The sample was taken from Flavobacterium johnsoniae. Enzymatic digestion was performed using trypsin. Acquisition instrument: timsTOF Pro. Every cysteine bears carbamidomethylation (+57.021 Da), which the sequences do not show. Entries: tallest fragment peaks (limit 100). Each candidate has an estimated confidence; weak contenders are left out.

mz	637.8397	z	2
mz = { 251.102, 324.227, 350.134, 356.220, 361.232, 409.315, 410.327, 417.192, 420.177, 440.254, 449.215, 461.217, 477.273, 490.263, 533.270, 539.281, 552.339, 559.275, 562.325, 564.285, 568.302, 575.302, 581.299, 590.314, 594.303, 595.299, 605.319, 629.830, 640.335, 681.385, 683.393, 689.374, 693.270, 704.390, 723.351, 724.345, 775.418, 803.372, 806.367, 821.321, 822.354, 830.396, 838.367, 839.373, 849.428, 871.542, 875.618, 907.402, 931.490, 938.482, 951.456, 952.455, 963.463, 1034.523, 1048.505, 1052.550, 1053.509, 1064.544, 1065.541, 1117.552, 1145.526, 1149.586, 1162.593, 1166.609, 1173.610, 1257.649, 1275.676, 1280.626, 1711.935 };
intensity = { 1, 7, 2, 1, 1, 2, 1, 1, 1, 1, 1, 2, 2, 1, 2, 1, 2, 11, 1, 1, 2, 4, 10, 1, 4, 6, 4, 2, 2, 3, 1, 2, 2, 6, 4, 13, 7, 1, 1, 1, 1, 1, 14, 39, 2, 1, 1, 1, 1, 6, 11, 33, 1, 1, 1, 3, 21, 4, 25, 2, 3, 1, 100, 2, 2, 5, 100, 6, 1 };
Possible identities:
1) LPLLDEYNAAR (90%)
Modifications: none
Elemental formula: C57H91N15O18
Calculated mass: 1273.6667 Da
Bond coverage: 6 of 10
Protein match: dTDP-4-amino-4,6-dideoxygalactose transaminase (SAMN05444388_101182, A0A1M5FZG8)
Protein's organism: Flavobacterium johnsoniae
Measured neutral mass: 1273.665 Da
Order taken from the database: Y7-R11
Peak assignments: 838.37 y7, 951.46 y8, 581.30 y10(2+), 324.23 b3, 1064.54 y9, 723.35 y6, 594.30 y5, 681.39 b6, 552.34 b5